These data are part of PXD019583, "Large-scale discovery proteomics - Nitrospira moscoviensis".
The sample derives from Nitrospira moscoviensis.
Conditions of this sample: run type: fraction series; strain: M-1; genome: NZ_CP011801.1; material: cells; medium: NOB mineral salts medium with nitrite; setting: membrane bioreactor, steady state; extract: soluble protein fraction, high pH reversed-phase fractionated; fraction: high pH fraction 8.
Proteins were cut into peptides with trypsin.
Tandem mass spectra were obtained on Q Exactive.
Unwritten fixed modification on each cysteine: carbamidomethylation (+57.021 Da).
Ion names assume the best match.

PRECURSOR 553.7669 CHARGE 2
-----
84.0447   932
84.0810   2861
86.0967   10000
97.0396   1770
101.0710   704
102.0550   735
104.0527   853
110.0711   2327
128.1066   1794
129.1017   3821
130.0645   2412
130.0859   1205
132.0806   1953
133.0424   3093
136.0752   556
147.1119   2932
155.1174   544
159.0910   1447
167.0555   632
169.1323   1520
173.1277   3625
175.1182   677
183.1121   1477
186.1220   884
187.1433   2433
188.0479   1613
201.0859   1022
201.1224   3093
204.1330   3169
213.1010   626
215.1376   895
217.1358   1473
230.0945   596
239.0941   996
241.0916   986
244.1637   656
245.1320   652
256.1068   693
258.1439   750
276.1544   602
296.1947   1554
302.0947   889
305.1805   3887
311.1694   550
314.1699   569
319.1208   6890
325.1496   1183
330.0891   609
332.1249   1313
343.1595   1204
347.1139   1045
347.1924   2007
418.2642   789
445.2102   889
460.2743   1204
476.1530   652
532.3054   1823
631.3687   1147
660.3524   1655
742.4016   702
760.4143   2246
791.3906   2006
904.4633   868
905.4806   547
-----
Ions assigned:
y1 147.11
y2 204.13
y3 305.18
y4 418.26
y5 532.31
y6 631.37
y7 760.41
b2 347.11
b3 476.15
y1-H2O 129.10
y1-NH3 130.09
y2-H2O 186.12
y4-NH3^2 201.12
y5-NH3^2 258.14
y7-H2O 742.40
a1 133.04
a2 319.12
int(LT-CO) 187.14
int(LT) 215.14
int(EVN-H2O) 325.15
int(EVN) 343.16
E-H2O immonium 84.04
K-NH3 immonium 84.08
L/I immonium 86.10
E immonium 102.06
W immonium 159.09
Possible identities: {"CWEVNLTGK": "99%"}
Modified residues: only the fixed ones
Formula: C48H75N13O15S
Calculated mass: 1105.5226 Da
Bonds covered: 7 of 8
Taxon: Nitrospira moscoviensis
Precursor neutral mass: 1105.519 Da
Order not shown by the fragments: C1-W2
Probably mixed in: VTIMAEIAEK, charge 2, m/z 552.80; its peaks: y2 276.15, y3 347.19, y4 460.27, y6 660.35, y7 791.39